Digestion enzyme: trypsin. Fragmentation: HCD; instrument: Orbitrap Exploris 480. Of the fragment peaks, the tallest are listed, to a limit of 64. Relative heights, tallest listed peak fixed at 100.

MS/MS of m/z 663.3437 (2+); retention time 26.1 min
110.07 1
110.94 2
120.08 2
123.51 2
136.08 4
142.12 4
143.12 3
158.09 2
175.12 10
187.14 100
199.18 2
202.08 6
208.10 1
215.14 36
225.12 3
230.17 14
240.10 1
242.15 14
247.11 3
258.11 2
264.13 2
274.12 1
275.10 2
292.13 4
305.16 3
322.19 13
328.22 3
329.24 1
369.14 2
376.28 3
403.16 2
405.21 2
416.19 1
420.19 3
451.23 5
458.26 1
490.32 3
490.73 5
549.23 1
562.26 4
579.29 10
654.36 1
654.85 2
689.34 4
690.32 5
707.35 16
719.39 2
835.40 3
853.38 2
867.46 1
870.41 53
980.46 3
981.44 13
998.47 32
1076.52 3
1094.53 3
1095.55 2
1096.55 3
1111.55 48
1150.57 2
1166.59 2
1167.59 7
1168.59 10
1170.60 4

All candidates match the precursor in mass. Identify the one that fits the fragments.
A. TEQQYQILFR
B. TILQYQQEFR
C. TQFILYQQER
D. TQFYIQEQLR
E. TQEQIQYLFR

Option B, TILQYQQEFR.

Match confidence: 99%
Explained peaks: 175.12 is y1 | 322.19 is y2 | 451.23 is y3 | 579.29 is y4 | 707.35 is y5 | 870.41 is y6 | 998.47 is y7 | 1111.55 is y8 | 215.14 is b2 | 328.22 is b3 | 158.09 is y1-NH3 | 305.16 is y2-NH3 | 562.26 is y4-NH3 | 689.34 is y5-H2O | 690.32 is y5-NH3 | 853.38 is y6-NH3 | 980.46 is y7-H2O | 981.44 is y7-NH3 | 490.73 is y7-H2O++ | 1094.53 is y8-NH3 | 187.14 is a2 | 240.10 is internal QE-H2O | 242.15 is internal LQ | 258.11 is internal QE | 264.13 is internal QY-CO | 292.13 is internal QY | 405.21 is internal LQY | 420.19 is internal QYQ | 549.23 is internal YQQE | 120.08 is imm F | 136.08 is imm Y